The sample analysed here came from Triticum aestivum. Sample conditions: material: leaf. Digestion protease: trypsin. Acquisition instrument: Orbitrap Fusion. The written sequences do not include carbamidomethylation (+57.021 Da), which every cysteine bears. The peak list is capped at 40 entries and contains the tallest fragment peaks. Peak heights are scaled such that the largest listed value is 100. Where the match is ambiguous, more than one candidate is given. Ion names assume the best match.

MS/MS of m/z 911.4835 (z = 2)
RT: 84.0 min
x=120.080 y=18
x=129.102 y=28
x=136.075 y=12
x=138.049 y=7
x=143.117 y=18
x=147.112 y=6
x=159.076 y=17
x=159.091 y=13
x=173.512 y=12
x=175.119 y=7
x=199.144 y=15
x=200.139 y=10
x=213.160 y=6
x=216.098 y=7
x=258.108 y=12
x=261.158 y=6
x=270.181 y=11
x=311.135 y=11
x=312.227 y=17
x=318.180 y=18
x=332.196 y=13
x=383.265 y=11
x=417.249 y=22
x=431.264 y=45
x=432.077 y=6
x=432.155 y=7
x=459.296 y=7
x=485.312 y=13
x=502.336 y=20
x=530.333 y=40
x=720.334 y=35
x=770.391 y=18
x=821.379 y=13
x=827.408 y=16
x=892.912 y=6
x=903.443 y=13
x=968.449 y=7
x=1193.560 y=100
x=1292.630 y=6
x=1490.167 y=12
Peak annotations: 120.080 is imm. F, 129.102 is y1-H2O, 147.112 is y1, 199.144 is b2, 312.227 is b3, 318.180 is internal-FAV, 332.196 is internal-LFA, 431.264 is internal-VLFA, 459.296 is b4, 502.336 is a5, 530.333 is b5, 720.334 is y6, 821.379 is y7, 968.449 is y8, 1193.560 is y11, 1292.630 is y12
Proposed peptide: VVLFAVPGAFTPTCSQK [very high, 99%]
Modified residues: only the fixed ones; Molecular formula: C84H132N20O23S; Precursor error: +1.6 ppm; Matched intensity: 59%; Backbone bonds with an ion: 9 of 16; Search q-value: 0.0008; Observed mass: 1820.952 Da; Stretches of unproven order: P7-A9, P12-Q16